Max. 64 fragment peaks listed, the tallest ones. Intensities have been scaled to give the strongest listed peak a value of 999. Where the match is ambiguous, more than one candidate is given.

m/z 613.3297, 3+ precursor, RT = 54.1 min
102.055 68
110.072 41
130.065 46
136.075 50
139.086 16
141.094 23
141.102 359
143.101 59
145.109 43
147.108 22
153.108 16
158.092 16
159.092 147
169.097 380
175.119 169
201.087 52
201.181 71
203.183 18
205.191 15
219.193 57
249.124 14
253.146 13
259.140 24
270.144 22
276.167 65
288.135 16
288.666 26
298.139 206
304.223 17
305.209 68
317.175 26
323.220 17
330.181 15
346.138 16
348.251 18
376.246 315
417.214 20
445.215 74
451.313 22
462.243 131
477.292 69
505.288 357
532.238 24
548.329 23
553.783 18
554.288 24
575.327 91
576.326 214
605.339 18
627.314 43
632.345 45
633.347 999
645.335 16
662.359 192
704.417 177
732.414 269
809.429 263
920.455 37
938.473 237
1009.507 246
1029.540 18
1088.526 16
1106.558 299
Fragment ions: 175.119: y_1, 276.167: y_2, 462.243: y_3, 575.327: y_4, 662.359: y_5, 809.429: y_6, 938.473: y_7, 1009.507: y_8, 1106.558: y_9, 553.783: y_9++, 376.246: b_1, 505.288: b_2, 576.326: b_3, 633.347: b_4, 732.414: b_5, 1029.540: b_8, 158.092: y_1-NH3, 259.140: y_2-NH3, 445.215: y_3-NH3, 645.335: y_5-NH3, 920.455: y_7-H2O, 348.251: a_1, 477.292: a_2, 548.329: a_3, 704.417: a_5, 141.102: int(PA-CO), 169.097: int(PA), 201.087: int(EA), 288.135: int(WT), 298.139: int(PAE), 532.238: int(PAEFS), 102.055: Imm-E, 159.092: Imm-W, 305.209: whole tag, 554.288: y_9++ isotope
Top hit: [+304.2054]-AEAGVPAEFSIWTR
Probability: 0.99
Mods: an iTRAQ 8-plex tag on the N-terminus
Chemical formula: C77[13C]7H128N21[15N]O24
Monoisotopic mass: 1836.9677 Da
Mass error: -0.2 ppm
Intensity explained: 88%
Precursor neutral mass: 1836.967 Da

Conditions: Cleaved with trypsin. Analysis was carried out on Q Exactive.